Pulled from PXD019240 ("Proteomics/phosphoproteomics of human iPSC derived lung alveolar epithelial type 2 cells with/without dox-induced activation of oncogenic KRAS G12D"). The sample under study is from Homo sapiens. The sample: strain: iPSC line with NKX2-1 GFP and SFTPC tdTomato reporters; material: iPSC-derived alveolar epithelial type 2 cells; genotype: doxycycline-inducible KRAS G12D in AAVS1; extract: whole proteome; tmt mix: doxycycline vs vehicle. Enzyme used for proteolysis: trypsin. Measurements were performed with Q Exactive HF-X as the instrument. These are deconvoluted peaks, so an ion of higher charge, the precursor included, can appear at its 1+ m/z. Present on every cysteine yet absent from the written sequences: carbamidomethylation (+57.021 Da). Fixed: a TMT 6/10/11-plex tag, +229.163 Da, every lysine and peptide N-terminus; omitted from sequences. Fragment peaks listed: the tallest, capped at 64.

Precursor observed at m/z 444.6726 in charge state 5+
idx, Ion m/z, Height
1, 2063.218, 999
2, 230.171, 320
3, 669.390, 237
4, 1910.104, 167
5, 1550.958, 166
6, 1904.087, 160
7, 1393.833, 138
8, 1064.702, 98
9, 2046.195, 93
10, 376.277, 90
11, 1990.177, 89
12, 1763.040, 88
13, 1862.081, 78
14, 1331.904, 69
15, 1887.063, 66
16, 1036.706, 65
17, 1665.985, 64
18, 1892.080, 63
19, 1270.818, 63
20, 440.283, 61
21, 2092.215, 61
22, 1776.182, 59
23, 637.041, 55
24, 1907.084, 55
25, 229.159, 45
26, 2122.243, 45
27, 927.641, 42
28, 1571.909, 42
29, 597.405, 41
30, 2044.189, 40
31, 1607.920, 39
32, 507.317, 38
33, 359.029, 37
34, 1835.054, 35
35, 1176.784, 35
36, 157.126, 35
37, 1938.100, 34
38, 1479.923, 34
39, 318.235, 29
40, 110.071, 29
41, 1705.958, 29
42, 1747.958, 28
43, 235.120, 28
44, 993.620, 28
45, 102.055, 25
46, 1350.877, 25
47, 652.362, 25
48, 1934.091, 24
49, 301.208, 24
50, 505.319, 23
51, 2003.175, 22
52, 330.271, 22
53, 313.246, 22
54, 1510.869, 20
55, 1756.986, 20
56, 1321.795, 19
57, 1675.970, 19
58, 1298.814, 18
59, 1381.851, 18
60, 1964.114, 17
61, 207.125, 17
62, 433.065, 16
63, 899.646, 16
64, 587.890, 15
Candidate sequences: {"ARPDAEKKEMK": "almost certain, 99%"}
Mods: only the fixed ones | Formula: C86[13C]16H175N21[15N]4O26S | Monoisotopic mass: 2218.3279 Da | Precursor error: -0.6 ppm | Intensity explained: 28% | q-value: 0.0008 | Protein: Actin-related protein 2/3 complex subunit 2 (ARPC2, O15144) | Residues: 280-290
Assignments:
| m/z | ion |
|---|---|
| 102.055 | E immonium |
| 229.159 | b2²⁺ |
| 230.171 | cleaved tag |
| 301.208 | b1 |
| 376.277 | y1 |
| 440.283 | b2-NH3 |
| 507.317 | y2 |
| 652.362 | b4-NH3 |
| 669.390 | b4 |
| 993.620 | y4 |
| 1350.877 | y5 |
| 1479.923 | y6 |
| 1550.958 | y7 |
| 1665.985 | y8 |
| 1763.040 | y9 |